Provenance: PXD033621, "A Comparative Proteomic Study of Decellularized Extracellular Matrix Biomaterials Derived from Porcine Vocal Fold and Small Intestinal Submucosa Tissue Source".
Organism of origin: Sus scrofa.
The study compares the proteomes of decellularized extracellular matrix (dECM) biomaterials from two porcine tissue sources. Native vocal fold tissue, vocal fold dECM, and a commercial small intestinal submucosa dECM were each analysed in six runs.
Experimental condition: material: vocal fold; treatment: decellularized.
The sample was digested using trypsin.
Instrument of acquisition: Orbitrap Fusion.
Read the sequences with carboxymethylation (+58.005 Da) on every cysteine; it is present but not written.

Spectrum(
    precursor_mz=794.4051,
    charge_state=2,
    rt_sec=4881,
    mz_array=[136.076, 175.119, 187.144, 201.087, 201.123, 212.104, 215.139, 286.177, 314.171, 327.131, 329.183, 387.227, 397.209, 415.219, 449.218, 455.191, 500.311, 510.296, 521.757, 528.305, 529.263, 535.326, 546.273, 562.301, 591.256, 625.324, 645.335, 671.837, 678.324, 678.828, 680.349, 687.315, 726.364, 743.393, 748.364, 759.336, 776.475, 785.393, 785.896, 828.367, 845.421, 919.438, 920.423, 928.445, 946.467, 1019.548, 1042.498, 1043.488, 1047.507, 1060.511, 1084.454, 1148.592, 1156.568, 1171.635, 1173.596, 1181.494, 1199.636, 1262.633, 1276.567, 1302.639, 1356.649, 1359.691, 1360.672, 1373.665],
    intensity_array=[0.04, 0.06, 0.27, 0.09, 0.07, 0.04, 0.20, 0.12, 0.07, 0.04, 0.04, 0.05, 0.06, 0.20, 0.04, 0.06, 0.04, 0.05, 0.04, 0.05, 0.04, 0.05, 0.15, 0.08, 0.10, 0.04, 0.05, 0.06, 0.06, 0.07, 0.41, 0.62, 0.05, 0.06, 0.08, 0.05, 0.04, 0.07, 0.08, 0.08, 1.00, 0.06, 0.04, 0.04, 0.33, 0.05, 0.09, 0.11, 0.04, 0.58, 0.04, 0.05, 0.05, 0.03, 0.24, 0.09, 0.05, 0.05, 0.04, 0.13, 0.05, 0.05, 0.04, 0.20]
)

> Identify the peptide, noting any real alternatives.
1. TLAELNTPGELCIR: 99%

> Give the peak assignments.
845.421 y7, 1060.511 y9, 946.467 y8, 187.144 a2, 1173.596 y10, 215.139 b2, 1373.665 y12, 415.219 b4, 1302.639 y11, 286.177 b3, 1043.488 y9-NH3, 201.087 internal AE, 1042.498 y9-H2O, 785.896 parent-NH3^2, 562.301 y4, 748.364 y6, 678.828 y12-NH3^2, 314.171 internal LAE, 397.209 b4-H2O, 175.119 y1, 743.393 b7, 528.305 b5, 1156.568 y10-NH3, 726.364 b7-NH3, 510.296 b5-H2O, 1356.649 y12-NH3, 387.227 a4, 625.324 b6-NH3, 500.311 a5, 521.757 y9-H2O^2, 329.183 internal LNT, 449.218 y3
Probably mixed in: DIPNENELQFQIK/2 at m/z 794.40, with 535.326 y4, 1019.548 y8, 1148.592 y9, 1262.633 y10, 1359.691 y11